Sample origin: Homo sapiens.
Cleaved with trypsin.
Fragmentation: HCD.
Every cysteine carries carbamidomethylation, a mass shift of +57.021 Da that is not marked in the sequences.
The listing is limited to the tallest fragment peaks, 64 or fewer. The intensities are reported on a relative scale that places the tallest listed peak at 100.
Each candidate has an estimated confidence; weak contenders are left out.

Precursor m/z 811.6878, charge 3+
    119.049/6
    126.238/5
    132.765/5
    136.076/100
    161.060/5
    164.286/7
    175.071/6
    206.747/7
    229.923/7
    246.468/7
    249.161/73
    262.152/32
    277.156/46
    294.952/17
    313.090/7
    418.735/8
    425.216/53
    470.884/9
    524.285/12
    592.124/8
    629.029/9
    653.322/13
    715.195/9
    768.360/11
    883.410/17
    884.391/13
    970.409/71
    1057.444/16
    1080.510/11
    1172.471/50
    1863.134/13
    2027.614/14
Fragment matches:
ion	m/z
y2 +SR	262.152
y3 +Y	425.216
y4 +V	524.285
y5 +E	653.322
y6 +D	768.360
y8 +SD	970.409
y9 +S	1057.444
y10 +N[Deamidated]	1172.471
b2 +IY	277.156
b7	883.410
b10-H2O	1080.510
a2	249.161
int(SS)	175.071
imm. Y	136.076
Sequences that fit:
  IYSDKEFAGSYN[Deamidated]SSDDEVYSR, very high
Molecular formula: C105H149N25O42
Explained intensity: 77%
Bond coverage: 10 of 20
Protein: TBC1 domain family member 9 (TBC1D9, Q6ZT07)
Location: 406-426
Species: Homo sapiens
Precursor neutral mass: 2432.042 Da
Stretches of unproven order: I1-Y2, S3-F7, A8-Y11, S14-D15, S20-R21